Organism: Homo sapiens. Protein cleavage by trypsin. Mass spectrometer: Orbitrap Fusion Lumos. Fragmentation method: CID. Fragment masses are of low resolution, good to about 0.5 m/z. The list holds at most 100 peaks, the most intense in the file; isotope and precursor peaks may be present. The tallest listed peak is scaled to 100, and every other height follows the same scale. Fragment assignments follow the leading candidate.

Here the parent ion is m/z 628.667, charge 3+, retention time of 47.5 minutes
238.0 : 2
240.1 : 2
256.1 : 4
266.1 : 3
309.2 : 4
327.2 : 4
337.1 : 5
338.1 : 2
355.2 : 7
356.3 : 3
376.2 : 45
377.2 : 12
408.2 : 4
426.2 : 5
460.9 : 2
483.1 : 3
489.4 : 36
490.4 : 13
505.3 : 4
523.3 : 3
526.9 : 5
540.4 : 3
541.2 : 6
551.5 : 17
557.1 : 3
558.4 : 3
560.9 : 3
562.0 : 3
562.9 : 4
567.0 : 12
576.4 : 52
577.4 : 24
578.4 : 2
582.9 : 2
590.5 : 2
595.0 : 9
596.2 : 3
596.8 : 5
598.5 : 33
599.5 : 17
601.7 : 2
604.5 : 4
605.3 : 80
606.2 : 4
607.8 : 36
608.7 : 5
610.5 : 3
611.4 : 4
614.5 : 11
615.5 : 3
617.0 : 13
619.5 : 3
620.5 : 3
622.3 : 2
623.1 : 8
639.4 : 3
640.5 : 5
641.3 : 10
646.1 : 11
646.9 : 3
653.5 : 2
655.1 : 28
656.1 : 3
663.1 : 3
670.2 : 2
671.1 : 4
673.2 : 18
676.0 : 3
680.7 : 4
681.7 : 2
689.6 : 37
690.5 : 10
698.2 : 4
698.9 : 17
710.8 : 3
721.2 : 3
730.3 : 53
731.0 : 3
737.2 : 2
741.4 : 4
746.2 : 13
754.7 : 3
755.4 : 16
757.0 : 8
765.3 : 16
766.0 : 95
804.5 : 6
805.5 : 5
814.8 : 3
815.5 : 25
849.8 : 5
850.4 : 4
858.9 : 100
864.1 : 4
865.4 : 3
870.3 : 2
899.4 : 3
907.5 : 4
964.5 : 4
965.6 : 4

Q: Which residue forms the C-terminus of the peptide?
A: Lysine, symbol K.

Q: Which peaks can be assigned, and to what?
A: b3 (256.1) | b4 (355.2) | y1 (376.2) | y1 isotope (377.2) | b5 (426.2) | y2 (489.4) | y2 isotope (490.4) | b6 (540.4) | y7++ (551.5) | y3 (576.4) | y3 isotope (577.4) | y8++ (595.0) | b12++ (598.5) | y15+++ (605.3) | y9-H2O++ (614.5) | b7 (639.4) | b13++ (655.1) | y10++ (673.2) | y4 (689.6) | y4 isotope (690.5) | y11++ (730.3) | y12++ or b9-H2O (765.3) | y5 (804.5) | y14++ (858.9) | y6 (964.5)

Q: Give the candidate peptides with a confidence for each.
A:
  APSVANVGSHC(+57.02)DLSLK(+229.16) - firm

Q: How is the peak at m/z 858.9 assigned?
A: The m/z 858.9 peak is y14++, meaning the last 14 residues (SVANVGSHCDLSLK), charge 2+.

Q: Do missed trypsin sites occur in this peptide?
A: No site was missed.

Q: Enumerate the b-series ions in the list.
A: b3, b4, b5, b6, b7, b12 and b13.